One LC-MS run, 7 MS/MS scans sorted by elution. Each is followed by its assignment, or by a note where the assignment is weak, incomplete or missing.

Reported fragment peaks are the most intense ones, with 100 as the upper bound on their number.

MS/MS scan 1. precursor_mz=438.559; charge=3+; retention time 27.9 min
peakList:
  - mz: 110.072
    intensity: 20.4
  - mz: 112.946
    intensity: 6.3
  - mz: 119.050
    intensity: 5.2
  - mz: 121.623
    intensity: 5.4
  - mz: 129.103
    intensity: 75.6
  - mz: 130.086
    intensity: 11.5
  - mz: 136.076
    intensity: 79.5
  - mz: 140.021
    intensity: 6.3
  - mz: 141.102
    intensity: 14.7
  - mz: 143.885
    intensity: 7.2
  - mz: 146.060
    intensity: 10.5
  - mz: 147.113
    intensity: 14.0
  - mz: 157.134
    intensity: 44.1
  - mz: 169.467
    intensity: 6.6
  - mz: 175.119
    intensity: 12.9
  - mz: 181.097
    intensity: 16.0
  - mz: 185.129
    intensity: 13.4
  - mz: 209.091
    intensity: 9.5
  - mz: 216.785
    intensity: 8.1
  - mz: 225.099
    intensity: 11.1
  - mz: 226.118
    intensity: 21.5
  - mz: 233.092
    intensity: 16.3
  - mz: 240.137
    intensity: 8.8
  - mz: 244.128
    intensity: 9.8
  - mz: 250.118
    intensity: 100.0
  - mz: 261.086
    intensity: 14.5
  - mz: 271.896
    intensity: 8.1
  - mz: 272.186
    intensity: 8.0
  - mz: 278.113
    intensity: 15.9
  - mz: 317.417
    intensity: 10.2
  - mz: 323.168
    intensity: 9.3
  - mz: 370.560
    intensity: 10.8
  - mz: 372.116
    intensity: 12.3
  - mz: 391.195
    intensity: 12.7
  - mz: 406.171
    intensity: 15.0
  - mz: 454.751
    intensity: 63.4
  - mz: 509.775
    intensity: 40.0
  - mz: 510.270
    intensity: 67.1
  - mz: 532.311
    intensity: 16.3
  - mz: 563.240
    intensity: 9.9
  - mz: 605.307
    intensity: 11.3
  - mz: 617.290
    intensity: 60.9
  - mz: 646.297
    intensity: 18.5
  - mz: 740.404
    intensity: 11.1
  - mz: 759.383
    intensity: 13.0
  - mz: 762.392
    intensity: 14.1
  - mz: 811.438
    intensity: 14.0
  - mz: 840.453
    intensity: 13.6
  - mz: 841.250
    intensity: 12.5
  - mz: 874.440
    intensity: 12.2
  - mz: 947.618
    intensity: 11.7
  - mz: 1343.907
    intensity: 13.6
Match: NYQPAAHSALNK, probability 99%
Source protein: Apoptosis-stimulating of p53 protein 1 (PPP1R13B, Q96KQ4); Neutral mass: 1312.655 Da
Annotated peaks: 110.07 H immonium; 129.10 y1-H2O; 130.09 y1-NH3; 136.08 Y immonium; 147.11 y1; 157.13 internal AL-CO; 185.13 internal AL; 225.10 internal HS; 226.12 internal QP; 244.13 y2-NH3; 250.12 a2; 261.09 b2-NH3; 278.11 b2; 406.17 b3; 454.75 y9^2; 509.78 y10-H2O^2; 510.27 y10-NH3^2; 532.31 y5; 740.40 y7; 811.44 y8

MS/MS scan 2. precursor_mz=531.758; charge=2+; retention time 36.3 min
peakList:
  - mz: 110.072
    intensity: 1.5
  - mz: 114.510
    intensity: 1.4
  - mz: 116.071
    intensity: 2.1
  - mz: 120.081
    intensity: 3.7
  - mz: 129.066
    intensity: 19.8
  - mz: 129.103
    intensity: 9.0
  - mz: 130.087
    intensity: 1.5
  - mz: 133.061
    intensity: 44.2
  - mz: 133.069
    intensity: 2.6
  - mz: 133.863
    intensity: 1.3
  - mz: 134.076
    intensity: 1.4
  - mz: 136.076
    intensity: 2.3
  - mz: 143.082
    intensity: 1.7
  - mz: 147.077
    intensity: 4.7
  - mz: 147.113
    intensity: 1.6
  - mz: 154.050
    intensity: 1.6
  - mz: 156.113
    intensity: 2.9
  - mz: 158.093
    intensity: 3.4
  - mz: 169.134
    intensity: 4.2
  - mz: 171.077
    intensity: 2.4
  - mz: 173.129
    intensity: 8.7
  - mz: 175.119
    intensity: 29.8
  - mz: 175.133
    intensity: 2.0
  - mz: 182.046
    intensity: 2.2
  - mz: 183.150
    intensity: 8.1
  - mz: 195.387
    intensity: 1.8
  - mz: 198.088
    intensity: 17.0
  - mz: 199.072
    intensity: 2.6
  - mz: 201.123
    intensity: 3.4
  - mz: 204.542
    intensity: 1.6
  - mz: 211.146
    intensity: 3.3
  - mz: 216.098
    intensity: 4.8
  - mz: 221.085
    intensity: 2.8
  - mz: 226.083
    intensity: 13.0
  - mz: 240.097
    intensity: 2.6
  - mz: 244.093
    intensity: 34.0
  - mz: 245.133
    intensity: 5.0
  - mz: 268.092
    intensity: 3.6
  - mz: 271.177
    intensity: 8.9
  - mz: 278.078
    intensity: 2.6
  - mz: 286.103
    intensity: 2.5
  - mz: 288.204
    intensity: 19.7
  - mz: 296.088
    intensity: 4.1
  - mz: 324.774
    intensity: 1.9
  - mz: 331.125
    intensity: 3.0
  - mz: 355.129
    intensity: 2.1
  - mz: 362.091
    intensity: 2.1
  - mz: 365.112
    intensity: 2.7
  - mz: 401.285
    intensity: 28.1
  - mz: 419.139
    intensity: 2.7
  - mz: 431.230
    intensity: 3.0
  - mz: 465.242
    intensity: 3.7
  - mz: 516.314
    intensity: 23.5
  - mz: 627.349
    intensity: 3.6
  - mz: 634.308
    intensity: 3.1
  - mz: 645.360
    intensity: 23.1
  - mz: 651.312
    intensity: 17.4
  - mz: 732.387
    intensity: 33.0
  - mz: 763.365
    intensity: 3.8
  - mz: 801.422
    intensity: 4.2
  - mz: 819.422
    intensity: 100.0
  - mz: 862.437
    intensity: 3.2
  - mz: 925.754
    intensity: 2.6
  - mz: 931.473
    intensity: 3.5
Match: N(+0.98)QSSEDILR, probability 80%; NQ(+0.98)SSEDILR, probability 20%
The fragments leave the site open.
Source protein: Apoptosis-stimulating of p53 protein 2 (TP53BP2, Q13625); Neutral mass: 1061.501 Da
Annotated peaks, taking the likeliest candidate: 158.09 y1-NH3; 175.12 y1; 216.10 a2; 226.08 b2-H2O; 244.09 b2; 271.18 y2-NH3; 288.20 y2; 331.13 b3; 401.29 y3; 419.14 internal SSED; 465.24 y8-H2O^2; 516.31 y4; 627.35 y5-H2O; 645.36 y5; 732.39 y6; 819.42 y7

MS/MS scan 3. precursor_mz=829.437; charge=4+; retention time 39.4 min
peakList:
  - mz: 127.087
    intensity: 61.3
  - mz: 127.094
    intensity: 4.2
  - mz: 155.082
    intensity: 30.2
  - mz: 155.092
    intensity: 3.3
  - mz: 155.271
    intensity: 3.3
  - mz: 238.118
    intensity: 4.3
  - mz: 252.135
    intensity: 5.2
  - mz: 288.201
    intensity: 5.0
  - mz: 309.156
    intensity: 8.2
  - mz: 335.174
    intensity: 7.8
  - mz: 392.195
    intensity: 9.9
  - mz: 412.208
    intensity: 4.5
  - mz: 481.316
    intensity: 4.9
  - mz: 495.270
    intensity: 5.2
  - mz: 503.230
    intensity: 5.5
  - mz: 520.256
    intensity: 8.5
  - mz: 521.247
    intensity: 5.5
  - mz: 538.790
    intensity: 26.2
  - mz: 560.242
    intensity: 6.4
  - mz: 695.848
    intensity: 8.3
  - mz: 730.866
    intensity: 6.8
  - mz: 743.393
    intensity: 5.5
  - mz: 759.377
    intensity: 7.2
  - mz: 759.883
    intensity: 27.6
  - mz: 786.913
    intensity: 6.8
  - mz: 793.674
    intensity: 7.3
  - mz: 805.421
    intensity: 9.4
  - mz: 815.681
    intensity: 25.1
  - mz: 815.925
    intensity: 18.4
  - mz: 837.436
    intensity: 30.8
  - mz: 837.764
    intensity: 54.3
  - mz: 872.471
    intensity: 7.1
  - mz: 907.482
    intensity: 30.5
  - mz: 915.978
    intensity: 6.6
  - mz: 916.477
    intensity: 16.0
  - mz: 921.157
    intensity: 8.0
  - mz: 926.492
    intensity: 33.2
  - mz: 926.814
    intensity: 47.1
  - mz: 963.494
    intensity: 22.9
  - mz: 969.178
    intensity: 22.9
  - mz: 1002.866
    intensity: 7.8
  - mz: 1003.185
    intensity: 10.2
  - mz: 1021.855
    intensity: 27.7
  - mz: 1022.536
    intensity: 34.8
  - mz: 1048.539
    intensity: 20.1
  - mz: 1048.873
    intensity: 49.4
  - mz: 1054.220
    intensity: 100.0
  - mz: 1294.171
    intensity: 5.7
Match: GPPGTQGPLPPAREESLLGAPSESHAGAQPRPR, probability 90%
Source protein: Ras association domain-containing protein 7 (RASSF7, Q02833); Neutral mass: 3313.719 Da
Annotated peaks: 127.09 a2; 155.08 b2; 252.14 b3; 309.16 b4; 392.20 b5-H2O; 495.27 y9^2; 520.26 b6-H2O; 538.79 y10^2; 730.87 y14^2; 759.38 y15^2; 805.42 b9; 815.93 y16^2; 837.44 y24^3; 837.76 y24^3+i; 872.47 y17^2; 907.48 y26^3; 915.98 y18^2; 926.49 y27^3; 963.49 b20^2; 969.18 y28^3; 1002.87 y29^3; 1021.86 y30^3; 1054.22 y31^3

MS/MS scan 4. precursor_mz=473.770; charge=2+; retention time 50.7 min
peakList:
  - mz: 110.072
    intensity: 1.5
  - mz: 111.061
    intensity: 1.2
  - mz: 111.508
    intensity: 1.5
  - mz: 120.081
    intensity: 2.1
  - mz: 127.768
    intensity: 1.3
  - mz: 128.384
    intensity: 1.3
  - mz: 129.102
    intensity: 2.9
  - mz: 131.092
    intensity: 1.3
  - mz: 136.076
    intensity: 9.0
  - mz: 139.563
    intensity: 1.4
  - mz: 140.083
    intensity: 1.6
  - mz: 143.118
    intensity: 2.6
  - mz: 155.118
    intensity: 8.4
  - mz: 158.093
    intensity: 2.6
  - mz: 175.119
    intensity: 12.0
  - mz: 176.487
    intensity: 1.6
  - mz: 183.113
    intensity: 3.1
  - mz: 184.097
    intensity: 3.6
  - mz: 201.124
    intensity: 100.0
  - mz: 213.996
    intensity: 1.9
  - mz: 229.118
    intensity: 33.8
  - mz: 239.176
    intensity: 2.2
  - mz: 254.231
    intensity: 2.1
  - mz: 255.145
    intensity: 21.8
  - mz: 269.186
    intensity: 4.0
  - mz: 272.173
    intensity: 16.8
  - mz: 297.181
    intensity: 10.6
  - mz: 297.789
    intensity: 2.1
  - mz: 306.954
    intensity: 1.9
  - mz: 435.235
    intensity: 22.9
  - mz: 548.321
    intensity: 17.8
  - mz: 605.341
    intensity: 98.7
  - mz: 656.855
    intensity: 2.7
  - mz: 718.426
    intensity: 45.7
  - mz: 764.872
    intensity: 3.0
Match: N(+0.98)LLGLYPR, probability 99%
Neutral mass: 945.525 Da
Annotated peaks: 136.08 Y immonium; 158.09 y1-NH3; 175.12 y1; 201.12 a2; 229.12 b2; 255.15 y2-NH3; 272.17 y2; 435.24 y3; 548.32 y4; 605.34 y5; 718.43 y6

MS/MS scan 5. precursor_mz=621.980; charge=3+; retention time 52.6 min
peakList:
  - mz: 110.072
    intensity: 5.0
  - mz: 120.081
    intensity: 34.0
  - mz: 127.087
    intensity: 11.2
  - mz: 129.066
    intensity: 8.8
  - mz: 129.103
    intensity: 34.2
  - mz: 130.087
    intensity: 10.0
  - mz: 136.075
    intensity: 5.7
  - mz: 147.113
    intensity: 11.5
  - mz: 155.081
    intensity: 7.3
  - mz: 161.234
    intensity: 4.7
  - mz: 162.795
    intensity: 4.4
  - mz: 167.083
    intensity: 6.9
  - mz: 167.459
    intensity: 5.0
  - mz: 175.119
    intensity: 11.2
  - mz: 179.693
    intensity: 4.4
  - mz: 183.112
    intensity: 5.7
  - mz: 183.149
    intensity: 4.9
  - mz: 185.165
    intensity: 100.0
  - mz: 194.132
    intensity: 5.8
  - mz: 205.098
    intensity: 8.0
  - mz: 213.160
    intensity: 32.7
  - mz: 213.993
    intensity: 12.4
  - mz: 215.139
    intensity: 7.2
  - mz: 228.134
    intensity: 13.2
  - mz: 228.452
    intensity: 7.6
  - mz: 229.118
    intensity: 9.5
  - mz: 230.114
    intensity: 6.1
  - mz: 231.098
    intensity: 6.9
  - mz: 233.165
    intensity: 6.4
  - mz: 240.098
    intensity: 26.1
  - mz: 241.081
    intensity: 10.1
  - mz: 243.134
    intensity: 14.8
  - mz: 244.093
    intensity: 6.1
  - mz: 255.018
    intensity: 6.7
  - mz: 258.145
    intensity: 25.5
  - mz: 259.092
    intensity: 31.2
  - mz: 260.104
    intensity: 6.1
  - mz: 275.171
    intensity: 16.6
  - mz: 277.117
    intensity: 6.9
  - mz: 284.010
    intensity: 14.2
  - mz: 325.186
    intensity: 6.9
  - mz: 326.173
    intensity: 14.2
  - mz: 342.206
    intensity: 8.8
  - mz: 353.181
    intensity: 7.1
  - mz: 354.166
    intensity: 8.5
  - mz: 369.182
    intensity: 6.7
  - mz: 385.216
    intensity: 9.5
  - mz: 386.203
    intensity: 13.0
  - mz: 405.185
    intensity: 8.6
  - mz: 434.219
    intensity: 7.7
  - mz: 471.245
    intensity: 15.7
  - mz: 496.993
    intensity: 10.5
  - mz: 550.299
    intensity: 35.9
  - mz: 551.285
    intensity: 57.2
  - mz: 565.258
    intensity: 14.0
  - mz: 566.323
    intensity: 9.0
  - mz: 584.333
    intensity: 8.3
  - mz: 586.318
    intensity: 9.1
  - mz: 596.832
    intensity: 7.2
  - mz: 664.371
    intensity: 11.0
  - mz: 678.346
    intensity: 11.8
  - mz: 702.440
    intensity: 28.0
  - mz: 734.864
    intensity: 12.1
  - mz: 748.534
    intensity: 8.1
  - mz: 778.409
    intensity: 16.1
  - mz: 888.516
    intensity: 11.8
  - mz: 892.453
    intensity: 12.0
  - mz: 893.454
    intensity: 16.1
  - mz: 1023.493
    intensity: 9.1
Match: LVEEIEQMNNLFQ(+0.98)QK, probability 60%; LVEEIEQMNN(+0.98)LFQQK, probability 35%
The fragments leave the site open.
Source protein: Apoptosis-stimulating of p53 protein 2 (TP53BP2, Q13625); Neutral mass: 1862.918 Da
Annotated peaks, taking the likeliest candidate: 120.08 F immonium; 129.10 y1-H2O; 130.09 y1-NH3; 147.11 y1; 185.17 a2; 213.16 b2; 258.15 y2-NH3; 275.17 y2; 342.21 b3; 386.20 y3-H2O; 471.25 b4; 551.29 y4; 566.32 b5-H2O; 584.33 b5; 664.37 y5; 778.41 y6; 892.45 y7; 1023.49 y8

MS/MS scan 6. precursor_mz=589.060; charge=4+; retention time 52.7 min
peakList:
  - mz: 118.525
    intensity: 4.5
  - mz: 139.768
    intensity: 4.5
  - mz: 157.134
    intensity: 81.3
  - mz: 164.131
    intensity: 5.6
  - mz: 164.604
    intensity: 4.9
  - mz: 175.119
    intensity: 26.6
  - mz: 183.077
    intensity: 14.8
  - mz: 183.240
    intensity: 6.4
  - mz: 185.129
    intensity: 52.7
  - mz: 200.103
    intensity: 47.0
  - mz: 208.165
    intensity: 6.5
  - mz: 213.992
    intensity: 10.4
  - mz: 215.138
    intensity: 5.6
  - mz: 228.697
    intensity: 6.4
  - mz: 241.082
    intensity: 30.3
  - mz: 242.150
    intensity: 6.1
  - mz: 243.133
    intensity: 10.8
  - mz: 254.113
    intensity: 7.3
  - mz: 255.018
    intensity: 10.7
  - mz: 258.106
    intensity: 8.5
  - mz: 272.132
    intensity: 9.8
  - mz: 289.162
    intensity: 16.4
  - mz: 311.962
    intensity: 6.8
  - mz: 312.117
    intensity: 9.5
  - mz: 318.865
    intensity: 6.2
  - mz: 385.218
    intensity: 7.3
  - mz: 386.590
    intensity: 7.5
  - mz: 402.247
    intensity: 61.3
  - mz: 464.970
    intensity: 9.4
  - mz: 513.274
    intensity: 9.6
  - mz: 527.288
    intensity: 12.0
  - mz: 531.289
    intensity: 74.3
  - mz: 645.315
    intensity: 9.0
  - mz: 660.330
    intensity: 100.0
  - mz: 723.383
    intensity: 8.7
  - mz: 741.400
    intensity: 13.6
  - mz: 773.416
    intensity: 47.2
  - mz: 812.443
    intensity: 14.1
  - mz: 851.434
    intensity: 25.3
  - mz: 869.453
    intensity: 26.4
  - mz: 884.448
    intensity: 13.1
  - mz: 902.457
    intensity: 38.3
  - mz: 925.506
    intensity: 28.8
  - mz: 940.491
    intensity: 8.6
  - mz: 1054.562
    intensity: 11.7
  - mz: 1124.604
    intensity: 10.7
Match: ALEAAERALQAQAQELEELNR, probability 99%
Source protein: Ras association domain-containing protein 7 (RASSF7, Q02833); Neutral mass: 2352.211 Da
Annotated peaks: 157.13 a2; 175.12 y1; 185.13 b2; 200.10 internal QA; 215.14 internal LE-CO; 242.15 internal LQ; 243.13 internal LE; 258.11 internal QE; 272.13 y2-NH3; 289.16 y2; 385.22 y3-NH3; 402.25 y3; 513.27 y4-H2O; 527.29 b10^2; 531.29 y4; 660.33 y5; 723.38 b7-H2O; 773.42 y6; 884.45 y7-H2O; 902.46 y7; 925.51 b9; 940.49 y16-H2O^2; 1124.60 b11

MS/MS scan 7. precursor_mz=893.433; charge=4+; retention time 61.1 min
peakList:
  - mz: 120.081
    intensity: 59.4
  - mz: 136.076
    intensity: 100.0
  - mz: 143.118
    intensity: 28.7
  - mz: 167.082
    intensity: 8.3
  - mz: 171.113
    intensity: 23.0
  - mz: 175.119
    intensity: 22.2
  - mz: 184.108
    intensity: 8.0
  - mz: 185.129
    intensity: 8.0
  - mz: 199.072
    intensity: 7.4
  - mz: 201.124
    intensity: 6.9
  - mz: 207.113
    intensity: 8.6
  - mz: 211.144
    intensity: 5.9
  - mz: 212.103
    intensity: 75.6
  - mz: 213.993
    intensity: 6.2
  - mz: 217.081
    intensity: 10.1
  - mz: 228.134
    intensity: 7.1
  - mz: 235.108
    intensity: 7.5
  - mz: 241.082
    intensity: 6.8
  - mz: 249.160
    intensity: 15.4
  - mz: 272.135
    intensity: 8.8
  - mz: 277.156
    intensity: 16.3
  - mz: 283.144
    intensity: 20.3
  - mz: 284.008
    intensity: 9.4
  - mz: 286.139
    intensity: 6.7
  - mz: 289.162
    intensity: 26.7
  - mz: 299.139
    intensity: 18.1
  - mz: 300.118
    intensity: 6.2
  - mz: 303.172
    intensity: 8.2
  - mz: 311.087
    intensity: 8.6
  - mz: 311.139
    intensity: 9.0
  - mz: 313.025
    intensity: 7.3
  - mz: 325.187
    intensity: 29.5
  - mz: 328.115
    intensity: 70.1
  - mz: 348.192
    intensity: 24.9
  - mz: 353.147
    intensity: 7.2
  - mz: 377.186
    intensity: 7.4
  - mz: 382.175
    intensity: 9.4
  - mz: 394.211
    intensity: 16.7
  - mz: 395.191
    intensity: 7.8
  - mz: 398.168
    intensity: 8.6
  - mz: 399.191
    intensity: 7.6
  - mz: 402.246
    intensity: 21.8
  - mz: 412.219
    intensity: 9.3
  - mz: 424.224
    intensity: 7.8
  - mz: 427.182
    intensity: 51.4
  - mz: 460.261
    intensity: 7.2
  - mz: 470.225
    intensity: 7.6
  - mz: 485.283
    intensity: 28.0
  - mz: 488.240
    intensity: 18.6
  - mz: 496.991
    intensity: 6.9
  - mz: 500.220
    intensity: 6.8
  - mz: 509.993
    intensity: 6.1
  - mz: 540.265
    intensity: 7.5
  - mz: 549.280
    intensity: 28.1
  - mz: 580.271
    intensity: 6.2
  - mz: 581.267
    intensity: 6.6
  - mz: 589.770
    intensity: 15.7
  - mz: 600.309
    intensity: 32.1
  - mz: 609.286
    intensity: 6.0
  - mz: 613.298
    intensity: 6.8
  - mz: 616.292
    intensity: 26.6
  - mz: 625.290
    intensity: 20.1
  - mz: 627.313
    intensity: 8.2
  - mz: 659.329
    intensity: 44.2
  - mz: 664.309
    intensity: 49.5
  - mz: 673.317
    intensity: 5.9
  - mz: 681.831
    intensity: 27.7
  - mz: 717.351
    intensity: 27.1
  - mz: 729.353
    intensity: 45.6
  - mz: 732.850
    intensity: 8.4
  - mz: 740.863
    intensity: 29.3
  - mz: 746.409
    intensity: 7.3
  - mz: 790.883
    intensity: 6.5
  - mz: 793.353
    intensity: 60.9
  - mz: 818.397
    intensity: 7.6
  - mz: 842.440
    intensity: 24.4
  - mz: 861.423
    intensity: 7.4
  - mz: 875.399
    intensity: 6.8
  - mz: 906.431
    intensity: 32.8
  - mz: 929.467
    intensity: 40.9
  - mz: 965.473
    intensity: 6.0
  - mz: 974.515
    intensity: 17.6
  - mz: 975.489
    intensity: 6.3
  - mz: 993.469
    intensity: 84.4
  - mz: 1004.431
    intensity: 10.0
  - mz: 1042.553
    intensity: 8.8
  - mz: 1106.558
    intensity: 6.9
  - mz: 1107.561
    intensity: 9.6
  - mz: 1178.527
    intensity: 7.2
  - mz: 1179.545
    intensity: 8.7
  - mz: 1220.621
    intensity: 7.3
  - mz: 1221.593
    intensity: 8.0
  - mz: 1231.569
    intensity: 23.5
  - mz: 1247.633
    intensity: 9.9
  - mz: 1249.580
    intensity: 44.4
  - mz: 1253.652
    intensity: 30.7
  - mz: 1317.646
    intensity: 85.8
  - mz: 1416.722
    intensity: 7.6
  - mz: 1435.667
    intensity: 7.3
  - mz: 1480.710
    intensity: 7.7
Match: AVDTTGAGDSFVGALAFYLAYYPNLSLEDM(+15.99)LNR, probability 99%
Source protein: Ribokinase (RBKS, Q9H477); Neutral mass: 3569.703 Da
Annotated peaks: 120.08 F immonium; 136.08 Y immonium; 143.12 a2; 171.11 b2; 175.12 y1; 184.11 internal PN-CO; 185.13 internal AL; 199.07 internal DT-H2O; 201.12 internal LS; 207.11 internal SF-CO; 212.10 internal PN; 217.08 internal DT; 228.13 internal NL; 235.11 internal SF; 249.16 internal YL-CO; 272.14 y2-NH3; 277.16 internal YL; 283.14 internal FY-CO; 286.14 b3; 289.16 y2; 311.14 internal FY; 325.19 internal PNL; 348.19 internal YLA; 382.18 internal AFY; 402.25 y3; 412.22 internal PNLS; 424.22 internal FYL; 470.23 b5-H2O; 485.28 y4-CH4SO; 488.24 b5; 549.28 y4; 600.31 y5-CH4SO; 616.29 b7; 659.33 y11^2; 664.31 y5; 673.32 b8; 729.35 y6-CH4SO; 740.86 y12^2; 793.35 y6; 842.44 y7-CH4SO; 906.43 y7; 929.47 y8-CH4SO; 993.47 y8; 1004.43 b11-H2O; 1042.55 y9-CH4SO; 1106.56 y9; 1178.53 b13; 1231.57 b14-H2O; 1249.58 b14; 1253.65 y11-CH4SO; 1317.65 y11; 1416.72 y12-CH4SO; 1480.71 y12

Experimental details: Taxonomy: Homo sapiens. Enzyme used for proteolysis: trypsin. Acquired with HCD fragmentation.